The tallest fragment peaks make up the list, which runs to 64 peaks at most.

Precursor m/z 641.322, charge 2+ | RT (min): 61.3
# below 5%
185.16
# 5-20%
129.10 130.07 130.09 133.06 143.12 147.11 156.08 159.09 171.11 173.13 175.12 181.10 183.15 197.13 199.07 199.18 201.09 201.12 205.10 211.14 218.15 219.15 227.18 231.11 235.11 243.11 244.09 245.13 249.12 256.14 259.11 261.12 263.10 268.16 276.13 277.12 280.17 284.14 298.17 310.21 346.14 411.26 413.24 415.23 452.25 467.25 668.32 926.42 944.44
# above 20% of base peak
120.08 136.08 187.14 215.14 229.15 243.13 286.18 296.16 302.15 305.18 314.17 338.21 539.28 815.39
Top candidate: [Gln->pyro-Glu]-QLLEFESFSAK
Estimated confidence: 99%
Also possible: -
PTMs: cyclisation to pyroglutamate on the N-terminus | Molecular formula: C60H88N12O19 | Bond coverage: 8 of 10 | Taxon: Mus musculus | Neutral mass: 1280.629 Da
Fragment matches:
120.08	Imm-F
129.10	y1-H2O
130.09	y1-NH3
147.11	y1
197.13	a2
201.12	y2-NH3
218.15	y2
305.18	y3
310.21	a3
338.21	b3
452.25	y4
467.25	b4
539.28	y5
668.32	y6
815.39	y7
926.42	y8-H2O
944.44	y8

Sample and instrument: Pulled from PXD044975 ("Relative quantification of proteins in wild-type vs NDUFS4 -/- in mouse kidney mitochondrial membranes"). Biological source: Mus musculus. The proteins were cleaved with trypsin. Acquired on Q Exactive HF with HCD.